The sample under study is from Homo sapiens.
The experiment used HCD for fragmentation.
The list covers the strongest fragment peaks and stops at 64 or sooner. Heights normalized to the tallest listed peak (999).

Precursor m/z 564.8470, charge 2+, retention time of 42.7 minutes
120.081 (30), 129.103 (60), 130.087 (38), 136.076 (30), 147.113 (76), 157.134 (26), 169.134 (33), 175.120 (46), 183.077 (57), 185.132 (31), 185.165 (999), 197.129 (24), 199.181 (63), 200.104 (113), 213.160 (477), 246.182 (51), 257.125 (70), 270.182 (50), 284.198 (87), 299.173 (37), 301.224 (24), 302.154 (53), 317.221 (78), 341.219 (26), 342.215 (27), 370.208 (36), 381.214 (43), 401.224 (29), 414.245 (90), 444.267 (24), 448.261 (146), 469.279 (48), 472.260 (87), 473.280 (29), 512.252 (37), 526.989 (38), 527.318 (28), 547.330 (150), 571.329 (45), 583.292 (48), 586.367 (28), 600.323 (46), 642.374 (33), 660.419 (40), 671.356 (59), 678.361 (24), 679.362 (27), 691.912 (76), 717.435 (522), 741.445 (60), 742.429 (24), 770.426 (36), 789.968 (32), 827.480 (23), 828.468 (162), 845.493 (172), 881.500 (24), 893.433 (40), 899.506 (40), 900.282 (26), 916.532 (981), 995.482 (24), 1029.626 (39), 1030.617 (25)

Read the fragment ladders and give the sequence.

The precursor at m/z 564.8470, charge 2+, has a neutral mass of 1127.679 Da.

Stepping through the y ions from the C-terminus, beginning from water plus a proton (19.018):
y1 147.113: +128.095 = K
y2 246.182: +99.069 = V
y3 317.221: +71.039 = A
y4 448.261: +131.040 = M
y5 547.330: +99.069 = V
y6 660.419: +113.089 = L/I
y7 717.435: +57.016 = G
y8 845.493: +128.058 = Q
y9 916.532: +71.039 = A
Remaining mass between the last y ion and MH+: 212.15 = tentatively L/I + V, order unknown

b ladder from the N-terminus, baseline proton = 1.007:
b2 213.160: +212.153 = tentatively L/I + V, order unknown
b3 284.198: +71.038 = A
b5 469.279: +185.081 = tentatively A + N, or G + Q, order unknown

Sequence with mass gaps: {212.153}AQGLVMAVK. L stands for leucine or isoleucine, which have the same mass.

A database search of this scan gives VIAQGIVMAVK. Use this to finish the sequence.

212.153 = VI (calculated 212.152)
Whole peptide: calculated 1127.674 Da, measured 1127.679.

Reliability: 99%
Peak assignments: 129.103 = y_1-H2O; 130.087 = y_1-NH3; 147.113 = y_1; 185.165 = a_2; 200.104 = internal AQ; 213.160 = b_2; 246.182 = y_2; 257.125 = internal AQG; 270.182 = internal GIV; 284.198 = b_3; 299.173 = internal QGI; 302.154 = internal VMA; 317.221 = y_3; 370.208 = internal IAQG; 401.224 = internal GIVM; 448.261 = y_4; 469.279 = b_5; 547.330 = y_5; 660.419 = y_6; 717.435 = y_7; 828.468 = y_8-NH3; 845.493 = y_8; 899.506 = y_9-NH3; 916.532 = y_9